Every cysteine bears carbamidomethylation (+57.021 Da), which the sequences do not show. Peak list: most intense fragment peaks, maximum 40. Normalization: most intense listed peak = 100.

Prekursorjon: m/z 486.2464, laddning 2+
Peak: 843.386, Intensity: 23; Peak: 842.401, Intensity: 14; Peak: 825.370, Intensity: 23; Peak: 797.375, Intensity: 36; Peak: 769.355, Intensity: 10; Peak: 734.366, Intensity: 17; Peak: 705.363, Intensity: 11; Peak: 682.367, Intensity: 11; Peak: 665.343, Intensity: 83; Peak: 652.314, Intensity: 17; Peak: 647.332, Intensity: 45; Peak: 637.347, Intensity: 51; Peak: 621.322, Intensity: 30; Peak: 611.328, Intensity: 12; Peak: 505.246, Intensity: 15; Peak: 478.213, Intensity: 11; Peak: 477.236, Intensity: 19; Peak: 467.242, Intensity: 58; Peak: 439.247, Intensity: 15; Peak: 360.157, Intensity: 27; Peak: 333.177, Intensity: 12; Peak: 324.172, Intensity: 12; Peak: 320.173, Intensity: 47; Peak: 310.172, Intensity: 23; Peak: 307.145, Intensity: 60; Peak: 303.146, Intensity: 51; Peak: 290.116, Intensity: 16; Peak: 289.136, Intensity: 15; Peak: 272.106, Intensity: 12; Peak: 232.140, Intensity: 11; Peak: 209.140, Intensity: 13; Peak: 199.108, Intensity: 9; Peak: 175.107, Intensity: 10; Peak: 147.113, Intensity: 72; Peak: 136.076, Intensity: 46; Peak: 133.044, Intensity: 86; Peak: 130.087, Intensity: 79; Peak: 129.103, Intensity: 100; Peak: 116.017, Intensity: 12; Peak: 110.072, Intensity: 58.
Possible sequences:
1) YRFPTCK | 0.95
Elemental formula: C44H66N12O11S; Precursor error: +9.0 ppm; Explained intensity: 76%; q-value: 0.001; From protein: Triacylglycerol hydrolase DDHD2 (DDHD2, O94830); Location: 525-531; Observed mass: 970.478 Da; Specificity: one end was not made by the enzyme; Order not shown by the fragments: Y1-R2, P4-T5
Marked peaks:
Peak: 843.386, Intensity: 23 [?]; Peak: 842.401, Intensity: 14 [?]; Peak: 825.370, Intensity: 23 [b6]; Peak: 797.375, Intensity: 36 [a6]; Peak: 769.355, Intensity: 10 [?]; Peak: 734.366, Intensity: 17 [?]; Peak: 705.363, Intensity: 11 [?]; Peak: 682.367, Intensity: 11 [?]; Peak: 665.343, Intensity: 83 [b5]; Peak: 652.314, Intensity: 17 [y5]; Peak: 647.332, Intensity: 45 [b5-H2O]; Peak: 637.347, Intensity: 51 [a5]; Peak: 621.322, Intensity: 30 [?]; Peak: 611.328, Intensity: 12 [?]; Peak: 505.246, Intensity: 15 [y4]; Peak: 478.213, Intensity: 11 [?]; Peak: 477.236, Intensity: 19 [p-H2O++]; Peak: 467.242, Intensity: 58 [b3]; Peak: 439.247, Intensity: 15 [a3]; Peak: 360.157, Intensity: 27 [?]; Peak: 333.177, Intensity: 12 [b5++]; Peak: 324.172, Intensity: 12 [b5-H2O++]; Peak: 320.173, Intensity: 47 [b2]; Peak: 310.172, Intensity: 23 [?]; Peak: 307.145, Intensity: 60 [y2]; Peak: 303.146, Intensity: 51 [b2-NH3]; Peak: 290.116, Intensity: 16 [y2-NH3]; Peak: 289.136, Intensity: 15 [y2-H2O]; Peak: 272.106, Intensity: 12 [?]; Peak: 232.140, Intensity: 11 [?]; Peak: 209.140, Intensity: 13 [?]; Peak: 199.108, Intensity: 9 [internal-PT]; Peak: 175.107, Intensity: 10 [?]; Peak: 147.113, Intensity: 72 [y1]; Peak: 136.076, Intensity: 46 [immonium Y]; Peak: 133.044, Intensity: 86 [immonium C(cam)]; Peak: 130.087, Intensity: 79 [y1-NH3]; Peak: 129.103, Intensity: 100 [y1-H2O]; Peak: 116.017, Intensity: 12 [?]; Peak: 110.072, Intensity: 58 [?].

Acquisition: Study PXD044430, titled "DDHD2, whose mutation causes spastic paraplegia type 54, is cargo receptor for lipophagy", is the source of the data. The sample was taken from Homo sapiens. Conditions of this sample: strain: 293T; material: cell lysate; genotype: FLAG-DDHD2 overexpression; treatment: oleic acid; extract: anti-FLAG immunoprecipitation. The proteins underwent trypsin digestion. Setup: Orbitrap Fusion Lumos, HCD.